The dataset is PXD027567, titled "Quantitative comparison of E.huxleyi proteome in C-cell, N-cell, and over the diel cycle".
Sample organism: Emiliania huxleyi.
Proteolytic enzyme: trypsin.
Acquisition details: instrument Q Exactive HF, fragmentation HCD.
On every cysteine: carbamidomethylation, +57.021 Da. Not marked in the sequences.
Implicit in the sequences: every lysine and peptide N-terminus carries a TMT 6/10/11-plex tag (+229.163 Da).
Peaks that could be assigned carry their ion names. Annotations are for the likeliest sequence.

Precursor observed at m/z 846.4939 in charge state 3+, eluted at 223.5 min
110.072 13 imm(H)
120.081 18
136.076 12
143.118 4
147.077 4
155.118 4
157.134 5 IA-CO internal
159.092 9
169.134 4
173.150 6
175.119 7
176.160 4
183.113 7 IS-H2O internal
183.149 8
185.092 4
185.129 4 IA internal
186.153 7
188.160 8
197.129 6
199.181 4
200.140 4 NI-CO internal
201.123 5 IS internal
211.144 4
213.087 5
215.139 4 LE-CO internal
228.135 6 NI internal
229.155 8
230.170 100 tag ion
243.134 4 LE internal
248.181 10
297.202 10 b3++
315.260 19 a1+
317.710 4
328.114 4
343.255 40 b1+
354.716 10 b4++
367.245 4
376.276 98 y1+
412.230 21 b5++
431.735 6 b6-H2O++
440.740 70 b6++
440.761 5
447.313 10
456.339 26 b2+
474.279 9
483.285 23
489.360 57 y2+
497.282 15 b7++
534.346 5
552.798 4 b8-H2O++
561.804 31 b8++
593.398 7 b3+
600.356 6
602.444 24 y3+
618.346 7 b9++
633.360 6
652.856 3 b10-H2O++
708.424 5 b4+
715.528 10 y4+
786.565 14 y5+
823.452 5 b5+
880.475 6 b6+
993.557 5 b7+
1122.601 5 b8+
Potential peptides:
* ILHDDGLEISSDNIALILK (0.99)
Mods: only the fixed ones; Calculated mass: 2536.4518 Da; Error: +3.2 ppm; Share of listed intensity explained: 75%; Backbone bonds with an ion: 14 of 18; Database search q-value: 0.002; Source protein: 60S acidic ribosomal protein P1 (EMIHUDRAFT_358841, R1D1Z4); Location: 18-36; Termini: one end was not made by the enzyme; Stretches of unproven order: S10-I14